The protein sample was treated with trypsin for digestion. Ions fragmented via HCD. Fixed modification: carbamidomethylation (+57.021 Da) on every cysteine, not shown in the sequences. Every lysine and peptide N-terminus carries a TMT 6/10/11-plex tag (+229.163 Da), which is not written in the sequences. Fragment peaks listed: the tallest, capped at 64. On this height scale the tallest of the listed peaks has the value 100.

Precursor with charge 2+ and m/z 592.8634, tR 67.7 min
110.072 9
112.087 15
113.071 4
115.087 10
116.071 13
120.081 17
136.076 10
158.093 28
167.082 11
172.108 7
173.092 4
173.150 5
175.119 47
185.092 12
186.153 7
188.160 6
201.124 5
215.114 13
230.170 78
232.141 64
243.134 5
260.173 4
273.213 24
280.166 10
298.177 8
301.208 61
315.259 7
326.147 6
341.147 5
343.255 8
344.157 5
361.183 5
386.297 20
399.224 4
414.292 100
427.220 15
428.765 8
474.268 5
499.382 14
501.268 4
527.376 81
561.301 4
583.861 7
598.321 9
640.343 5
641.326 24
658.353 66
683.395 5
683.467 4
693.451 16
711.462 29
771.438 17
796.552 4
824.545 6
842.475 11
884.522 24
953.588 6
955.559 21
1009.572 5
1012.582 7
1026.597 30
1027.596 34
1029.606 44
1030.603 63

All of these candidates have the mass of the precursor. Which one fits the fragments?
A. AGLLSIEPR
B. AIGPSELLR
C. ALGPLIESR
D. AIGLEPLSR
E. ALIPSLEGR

Best fit: E

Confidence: 99%
Fragment annotation: 112.087 [Imm-R-NH3], 158.093 [y1-NH3], 167.082 [int. PS-H2O], 175.119 [y1], 185.092 [int. PS], 201.124 [int. SL], 215.114 [y2-NH3], 230.170 [cleaved tag], 232.141 [y2], 243.134 [int. LE], 273.213 [a1], 280.166 [int. IPS-H2O], 298.177 [int. IPS], 301.208 [b1], 344.157 [y3-NH3], 361.183 [y3], 386.297 [a2], 414.292 [b2], 427.220 [int. PSLE], 474.268 [y4], 499.382 [a3], 527.376 [b3], 561.301 [y5], 583.861 [parent-H2O^2], 640.343 [y6-H2O], 641.326 [y6-NH3], 658.353 [y6], 683.467 [a5], 693.451 [b5-H2O], 711.462 [b5], 771.438 [y7], 796.552 [a6], 824.545 [b6], 884.522 [y8], 953.588 [b7]